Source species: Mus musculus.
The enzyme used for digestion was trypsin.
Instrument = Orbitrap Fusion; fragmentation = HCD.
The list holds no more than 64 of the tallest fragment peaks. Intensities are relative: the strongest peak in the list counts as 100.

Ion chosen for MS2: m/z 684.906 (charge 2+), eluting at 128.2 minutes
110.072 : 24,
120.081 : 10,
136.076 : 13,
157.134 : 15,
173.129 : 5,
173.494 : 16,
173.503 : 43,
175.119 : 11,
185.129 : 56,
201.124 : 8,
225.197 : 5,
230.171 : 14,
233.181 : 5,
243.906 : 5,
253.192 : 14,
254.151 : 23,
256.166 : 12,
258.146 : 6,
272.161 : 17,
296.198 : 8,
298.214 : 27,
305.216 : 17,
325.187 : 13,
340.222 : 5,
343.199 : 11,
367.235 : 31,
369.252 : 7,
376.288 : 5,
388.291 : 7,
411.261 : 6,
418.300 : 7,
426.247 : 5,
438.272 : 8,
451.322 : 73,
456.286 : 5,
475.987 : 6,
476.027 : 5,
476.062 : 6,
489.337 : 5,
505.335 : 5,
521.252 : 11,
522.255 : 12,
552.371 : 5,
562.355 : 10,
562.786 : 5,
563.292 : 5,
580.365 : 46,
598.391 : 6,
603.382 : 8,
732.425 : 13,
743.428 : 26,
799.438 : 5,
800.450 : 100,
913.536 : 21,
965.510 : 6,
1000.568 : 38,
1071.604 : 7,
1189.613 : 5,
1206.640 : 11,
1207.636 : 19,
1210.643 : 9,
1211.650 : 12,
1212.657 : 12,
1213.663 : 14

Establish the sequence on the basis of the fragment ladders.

For precursor m/z 684.906 and charge 2+: neutral mass 1367.797 Da.

From the C-terminus, the y series, with water plus one proton (19.018) as its origin:
y1 451.322: +432.304 = K(+304.21)
y2 580.365: +129.043 = E
y3 743.428: +163.063 = Y
y4 800.450: +57.022 = G
y5 913.536: +113.086 = L/I
y6 1000.568: +87.032 = S
y7 1071.604: +71.036 = A
MH+ exceeds the last y ion by 297.20, corresponding to a gap of unknown composition

b ions in order from the N-terminus, measured from a proton (1.007):
b2 185.129: +184.122 = a mass that would fit A + L/I
b3 298.214: +113.085 = L/I
b4 369.252: +71.038 = A
b5 456.286: +87.034 = S

These singly charged ions give only part of the sequence: <gap 184.122>LASLGYEK(+304.21). Mass does not tell L from I, so L stands for either.

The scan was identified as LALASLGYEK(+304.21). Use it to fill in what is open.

184.122: LA, 184.121 by calculation
Whole peptide: calculated 1367.799 Da, measured 1367.797.

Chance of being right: 0.99
Fragment assignments: {"y4": 800.450, "y1": 451.322, "b2": 185.129, "y2": 580.365, "y6": 1000.568, "b3": 298.214, "y3": 743.428, "int LAS-H2O": 254.151, "y5": 913.536, "tag ion": 305.216, "int LAS": 272.161, "a2": 157.134, "immonium Y": 136.076, "int ALA": 256.166, "int ALAS": 343.199, "y2-H2O": 562.355, "b5-H2O": 438.272, "int SL": 201.124, "y7": 1071.604, "b4": 369.252, "int SLG": 258.146, "b5": 456.286, "int SL-CO": 173.129}